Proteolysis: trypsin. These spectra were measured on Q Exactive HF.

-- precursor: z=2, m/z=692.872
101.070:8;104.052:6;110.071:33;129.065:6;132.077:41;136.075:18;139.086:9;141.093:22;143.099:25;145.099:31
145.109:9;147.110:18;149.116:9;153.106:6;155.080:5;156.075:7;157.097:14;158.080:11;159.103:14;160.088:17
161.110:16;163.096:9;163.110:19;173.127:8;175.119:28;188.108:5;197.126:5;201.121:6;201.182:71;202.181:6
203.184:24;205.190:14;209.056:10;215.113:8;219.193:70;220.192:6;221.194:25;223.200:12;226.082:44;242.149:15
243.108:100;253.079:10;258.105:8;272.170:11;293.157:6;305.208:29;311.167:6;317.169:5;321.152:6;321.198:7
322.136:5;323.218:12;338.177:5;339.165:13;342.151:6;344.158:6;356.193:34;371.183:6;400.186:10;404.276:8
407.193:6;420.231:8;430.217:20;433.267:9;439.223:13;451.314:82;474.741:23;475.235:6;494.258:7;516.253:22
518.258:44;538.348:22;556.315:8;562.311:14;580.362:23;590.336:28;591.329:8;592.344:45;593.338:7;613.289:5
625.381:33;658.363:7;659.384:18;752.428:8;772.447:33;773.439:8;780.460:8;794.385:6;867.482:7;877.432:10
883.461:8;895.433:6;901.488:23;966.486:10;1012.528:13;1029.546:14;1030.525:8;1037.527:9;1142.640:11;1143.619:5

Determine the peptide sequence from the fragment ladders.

From precursor m/z 692.872 and charge 2+, the neutral mass comes to 1383.729 Da.

y ions in order from the C-terminus, measured from water plus a proton (19.018):
y1 451.314: +432.296 = K(+304.21)
y2 538.348: +87.034 = S
y3 625.381: +87.033 = S
y4 772.447: +147.066 = F
y5 901.488: +129.041 = E
y6 1029.546: +128.058 = Q
y7 1142.640: +113.094 = L/I
Taking the last y ion from MH+ leaves 242.10 = perhaps N + Q (order unknown)

Reading the b ions from the N-terminus, with a proton (1.007) as the start:
b2 243.108: +242.101 = perhaps N + Q (order unknown)
b3 356.193: +113.085 = L/I
b5 613.289: +257.096 = perhaps C(+57.02) + P, or E + Q (order unknown)

Sequence with mass gaps: (242.101 Da)LQEFSSK[+304.2054]. L stands for leucine or isoleucine, which have the same mass.

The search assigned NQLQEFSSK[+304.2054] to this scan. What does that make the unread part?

The gap of 242.101 is NQ, calculated 242.102.
Total: 1383.730 Da calculated, 1383.729 Da from the precursor.

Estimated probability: 0.99
Marked peaks:
451.314,y1
538.348,y2
625.381,y3
772.447,y4
901.488,y5
1029.546,y6
1142.640,y7
243.108,b2
356.193,b3
613.289,b5
1012.528,y6-NH3
226.082,b2-NH3
338.177,b3-H2O
339.165,b3-NH3
215.113,a2
322.136,internal-FSS
518.258,internal-LQEF
101.070,imm Q